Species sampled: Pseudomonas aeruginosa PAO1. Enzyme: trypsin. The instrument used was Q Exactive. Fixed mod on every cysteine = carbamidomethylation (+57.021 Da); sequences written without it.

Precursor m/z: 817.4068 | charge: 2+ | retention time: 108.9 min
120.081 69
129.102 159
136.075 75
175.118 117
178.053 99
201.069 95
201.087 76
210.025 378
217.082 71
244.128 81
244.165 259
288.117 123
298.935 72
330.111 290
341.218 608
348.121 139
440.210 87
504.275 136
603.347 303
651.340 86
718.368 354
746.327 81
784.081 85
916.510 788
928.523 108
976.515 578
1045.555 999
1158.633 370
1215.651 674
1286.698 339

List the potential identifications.
MSEAGLEVVDVESLR
P(correct): 99%

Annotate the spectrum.
y1: 175.118
y4: 504.275
y5: 603.347
y6: 718.368
y8: 916.510
y9: 1045.555
y10: 1158.633
y11: 1215.651
y12: 1286.698
b3: 348.121
b2-H2O: 201.069
b3-H2O: 330.111
int EA: 201.087
int SE: 217.082
int SEA: 288.117

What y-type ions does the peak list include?
y1, y4, y5, y6, y8, y9, y10, y11 and y12.

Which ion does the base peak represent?
What appears at m/z 1045.555 is y9, namely the last 9 residues (EVVDVESLR), charge 1+.

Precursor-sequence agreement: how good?
The calculated value is m/z 817.4087, and the resulting error is -2.3 ppm.